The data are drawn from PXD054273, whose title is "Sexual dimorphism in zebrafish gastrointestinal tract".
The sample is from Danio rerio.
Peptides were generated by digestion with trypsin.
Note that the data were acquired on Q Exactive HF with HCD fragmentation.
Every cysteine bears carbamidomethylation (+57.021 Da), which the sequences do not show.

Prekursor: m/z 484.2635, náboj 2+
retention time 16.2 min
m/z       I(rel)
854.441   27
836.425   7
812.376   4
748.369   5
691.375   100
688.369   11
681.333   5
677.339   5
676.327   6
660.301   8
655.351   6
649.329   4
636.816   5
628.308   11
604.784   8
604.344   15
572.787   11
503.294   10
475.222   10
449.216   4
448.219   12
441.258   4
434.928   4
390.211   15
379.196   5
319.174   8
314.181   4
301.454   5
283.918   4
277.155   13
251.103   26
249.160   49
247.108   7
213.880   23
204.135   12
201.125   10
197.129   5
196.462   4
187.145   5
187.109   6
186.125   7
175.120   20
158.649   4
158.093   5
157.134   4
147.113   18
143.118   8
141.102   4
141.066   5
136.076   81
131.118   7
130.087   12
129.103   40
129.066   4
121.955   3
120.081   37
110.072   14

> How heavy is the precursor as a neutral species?
Multiplying (m/z − 1.00728) by 2 gives a neutral mass of 966.512 Da.

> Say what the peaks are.
691.375,y7
136.076,immonium Y
249.160,a2
854.441,y8
251.103,int YS
175.120,y1
604.344,y6
390.211,y4
277.155,b2
688.369,b7-H2O
503.294,y5
319.174,y3
836.425,y8-H2O
158.093,y1-NH3
129.066,int AG

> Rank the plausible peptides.
IYSTLAGSR (0.99)

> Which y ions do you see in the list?
y1, y3, y4, y5, y6, y7 and y8.